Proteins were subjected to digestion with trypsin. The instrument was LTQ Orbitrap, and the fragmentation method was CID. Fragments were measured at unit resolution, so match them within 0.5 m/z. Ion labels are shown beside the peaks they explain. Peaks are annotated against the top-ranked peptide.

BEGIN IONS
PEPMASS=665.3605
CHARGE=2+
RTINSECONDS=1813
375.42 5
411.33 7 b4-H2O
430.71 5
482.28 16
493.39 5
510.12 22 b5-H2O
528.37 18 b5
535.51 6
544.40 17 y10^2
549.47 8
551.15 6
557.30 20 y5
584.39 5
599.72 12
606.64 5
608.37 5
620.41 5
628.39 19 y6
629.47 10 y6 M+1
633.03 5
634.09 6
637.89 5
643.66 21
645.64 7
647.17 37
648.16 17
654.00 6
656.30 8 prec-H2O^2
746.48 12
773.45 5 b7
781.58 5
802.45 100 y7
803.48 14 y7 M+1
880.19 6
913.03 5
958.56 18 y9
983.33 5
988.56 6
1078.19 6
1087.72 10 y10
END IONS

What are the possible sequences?
ELEGVC(pam)APILSK
Estimated confidence: 90%

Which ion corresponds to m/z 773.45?
What appears at m/z 773.45 is b7, namely the first 7 residues (ELEGVCA), charge 1+.

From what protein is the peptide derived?
Heat shock 70 kDa protein 4 (P11145), residues 601 to 612.

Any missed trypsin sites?
None.